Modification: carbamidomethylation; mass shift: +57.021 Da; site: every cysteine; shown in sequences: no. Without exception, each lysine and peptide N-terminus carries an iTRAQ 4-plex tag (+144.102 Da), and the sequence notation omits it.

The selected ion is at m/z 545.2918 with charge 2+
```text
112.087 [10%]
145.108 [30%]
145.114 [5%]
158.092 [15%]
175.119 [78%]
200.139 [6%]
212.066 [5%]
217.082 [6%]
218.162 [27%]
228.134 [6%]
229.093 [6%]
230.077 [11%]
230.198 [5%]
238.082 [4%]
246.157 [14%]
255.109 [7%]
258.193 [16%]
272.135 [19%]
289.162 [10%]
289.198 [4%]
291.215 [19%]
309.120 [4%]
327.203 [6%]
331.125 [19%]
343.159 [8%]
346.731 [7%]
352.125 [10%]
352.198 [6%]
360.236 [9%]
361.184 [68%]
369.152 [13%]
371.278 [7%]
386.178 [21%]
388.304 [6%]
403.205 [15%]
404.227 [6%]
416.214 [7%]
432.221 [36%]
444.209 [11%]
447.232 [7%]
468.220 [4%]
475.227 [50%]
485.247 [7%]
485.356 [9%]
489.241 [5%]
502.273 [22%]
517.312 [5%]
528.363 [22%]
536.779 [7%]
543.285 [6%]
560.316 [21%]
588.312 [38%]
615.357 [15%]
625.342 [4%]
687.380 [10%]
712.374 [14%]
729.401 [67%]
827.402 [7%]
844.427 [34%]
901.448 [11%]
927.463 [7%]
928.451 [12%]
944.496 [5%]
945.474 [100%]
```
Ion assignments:
y1	175.119
y2	289.162
y3	403.205
y4	502.273
y5	615.357
y6	729.401
y7	844.427
b1	246.157
b2	361.184
b3	475.227
b4	588.312
b5	687.380
y1-NH3	158.092
y2-NH3	272.135
y3-NH3	386.178
y4-NH3	485.247
y6-NH3	712.374
y7-NH3	827.402
a1	218.162
a3	447.232
a4	560.316
precursor-NH3^2	536.779
int NL-CO	200.139
int NL	228.134
int NN	229.093
int DN	230.077
int NLV	327.203
int DNL	343.159
imm R-NH3	112.087
intact tag	145.108
Peptide call: TDNLVNNR (confident)
Modified residues: only the fixed ones | Molecular formula: C41[13C]3H76N15[15N]O16 | Calculated monoisotopic mass: 1088.5696 Da | Mass error: -0.5 ppm | Explained intensity: 62% | Protein match: Sodium/potassium-transporting ATPase subunit alpha-4 (Atp1a4, Q9WV27) | Observed mass: 1088.569 Da | Order taken from the database: none

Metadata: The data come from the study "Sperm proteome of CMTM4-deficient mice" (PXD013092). The analysed material came from Mus musculus. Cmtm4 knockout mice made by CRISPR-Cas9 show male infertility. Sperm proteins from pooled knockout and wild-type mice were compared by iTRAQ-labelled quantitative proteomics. Conditions of this sample: material: sperm; itraq mix: Cmtm4 knockout and wild type. Digested with trypsin. Which instrument? Q Exactive.